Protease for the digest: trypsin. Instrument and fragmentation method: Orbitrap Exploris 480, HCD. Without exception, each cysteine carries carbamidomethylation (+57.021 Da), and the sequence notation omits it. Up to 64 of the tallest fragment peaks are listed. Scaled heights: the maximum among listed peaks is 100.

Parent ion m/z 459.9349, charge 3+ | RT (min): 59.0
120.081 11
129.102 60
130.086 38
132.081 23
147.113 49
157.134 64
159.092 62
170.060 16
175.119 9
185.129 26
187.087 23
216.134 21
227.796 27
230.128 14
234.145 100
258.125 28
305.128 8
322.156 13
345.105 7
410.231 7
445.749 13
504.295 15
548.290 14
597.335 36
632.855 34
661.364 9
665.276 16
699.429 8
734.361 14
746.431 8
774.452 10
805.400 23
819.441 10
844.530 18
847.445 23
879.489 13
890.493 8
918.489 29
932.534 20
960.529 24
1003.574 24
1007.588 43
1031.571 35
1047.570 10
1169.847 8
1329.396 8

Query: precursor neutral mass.
Multiplying (m/z − 1.00728) by 3 gives a neutral mass of 1376.783 Da.

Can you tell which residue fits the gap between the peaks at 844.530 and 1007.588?
The separation is 163.058, consistent with tyrosine (Y) at residue mass 163.063.

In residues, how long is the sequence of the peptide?
11 residues.

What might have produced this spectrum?
IAWYLRDLISK
Estimated confidence: 0.99
Alternative assignments: n/a

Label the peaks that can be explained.
y1-H2O 129.102
y1-NH3 130.086
y1 147.113
a2 157.134
imm. W 159.092
b2 185.129
y2-H2O 216.134
internal AW-CO 230.128
y2 234.145
internal AW 258.125
y8++ 504.295
y9++ 597.335
y10++ 632.855
y7 844.530
a7 890.493
b7 918.489
a8 1003.574
y8 1007.588
b8 1031.571

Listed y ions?
y1, y2, y7, y8, y9 and y10.

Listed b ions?
b2, b7 and b8.

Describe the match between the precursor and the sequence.
Calc. m/z 459.9345, error +0.9 ppm.

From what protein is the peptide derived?
Delta(3,5)-Delta(2,4)-dienoyl-CoA isomerase, mitochondrial (Ech1, O35459), residues 137 to 147.